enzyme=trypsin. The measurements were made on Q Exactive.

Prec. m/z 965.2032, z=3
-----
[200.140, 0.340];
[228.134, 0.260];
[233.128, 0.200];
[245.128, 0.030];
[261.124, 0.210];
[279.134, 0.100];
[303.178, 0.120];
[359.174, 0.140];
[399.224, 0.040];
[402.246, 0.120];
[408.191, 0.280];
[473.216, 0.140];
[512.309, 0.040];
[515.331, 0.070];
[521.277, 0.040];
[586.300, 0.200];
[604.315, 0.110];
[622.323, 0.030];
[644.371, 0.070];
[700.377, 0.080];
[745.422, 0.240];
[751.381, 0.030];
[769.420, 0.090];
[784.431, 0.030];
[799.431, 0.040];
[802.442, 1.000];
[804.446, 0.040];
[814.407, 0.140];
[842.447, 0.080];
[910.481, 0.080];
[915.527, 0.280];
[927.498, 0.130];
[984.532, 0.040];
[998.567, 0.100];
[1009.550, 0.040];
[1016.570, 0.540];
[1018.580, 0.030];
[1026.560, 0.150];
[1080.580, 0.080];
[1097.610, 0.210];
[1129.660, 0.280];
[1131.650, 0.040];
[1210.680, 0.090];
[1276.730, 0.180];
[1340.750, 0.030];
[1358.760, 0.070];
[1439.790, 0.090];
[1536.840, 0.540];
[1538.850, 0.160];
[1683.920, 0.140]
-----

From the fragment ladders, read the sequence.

The 3+ precursor ion, m/z 965.2032, has neutral mass 2892.588 Da.

Starting from water plus a proton (19.018), the y series reads from the C-terminus:
y2 303.178: +284.160 = a gap, perhaps Q + R
y3 402.246: +99.068 = V
y4 515.331: +113.085 = L/I
y5 644.371: +129.040 = E
y6 745.422: +101.051 = T
y7 802.442: +57.020 = G
y8 915.527: +113.085 = L/I
y9 1016.570: +101.043 = T
y10 1129.660: +113.090 = L/I
y11 1276.730: +147.070 = F
y12 1439.790: +163.060 = Y
y13 1536.840: +97.050 = P
y14 1683.920: +147.080 = F
From the last y ion to the whole peptide (MH+): 1209.68 = an unresolved gap

b ladder from the N-terminus, baseline proton = 1.007:
b2 228.134: +227.127 = a gap, perhaps A + R, or L/I + N, or Q + V
b3 359.174: +131.040 = M
b4 473.216: +114.042 = N
b5 586.300: +113.084 = L/I
b7 814.407: +228.107 = a gap, perhaps D + L/I, or E + V, or M + P
b8 927.498: +113.091 = L/I
b9 1026.560: +99.062 = V
b10 1097.610: +71.050 = A
b11 1210.680: +113.070 = L/I

That gives [227.127 Da]MNL[228.107 Da]LVALFPYFLTLGTELV[284.160 Da]; these steps do not settle the rest. Leu and Ile weigh the same, so both are written L.

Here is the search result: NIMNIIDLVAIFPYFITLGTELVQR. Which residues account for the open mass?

- NI: calculated 227.127, observed 227.127
- ID: calculated 228.111, observed 228.107
- QR: calculated 284.160, observed 284.160
Whole peptide: calculated 2892.582 Da, measured 2892.588.

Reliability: 99%
Matched peaks:
a2	200.140
b2	228.134
int PY-CO	233.128
int FP	245.128
int PY	261.124
y2	303.178
b3	359.174
int DLVA	399.224
y3	402.246
int FPY	408.191
b4	473.216
y4	515.331
int IFPY	521.277
b5	586.300
int PYFIT	622.323
y5	644.371
y6	745.422
y7-H2O	784.431
y7	802.442
b7	814.407
y14++	842.447
b8-NH3	910.481
y8	915.527
b8	927.498
y9-H2O	998.567
b9-NH3	1009.550
y9	1016.570
b9	1026.560
b10-NH3	1080.580
b10	1097.610
y10	1129.660
b11	1210.680
y11	1276.730
y12	1439.790
y13	1536.840
y14	1683.920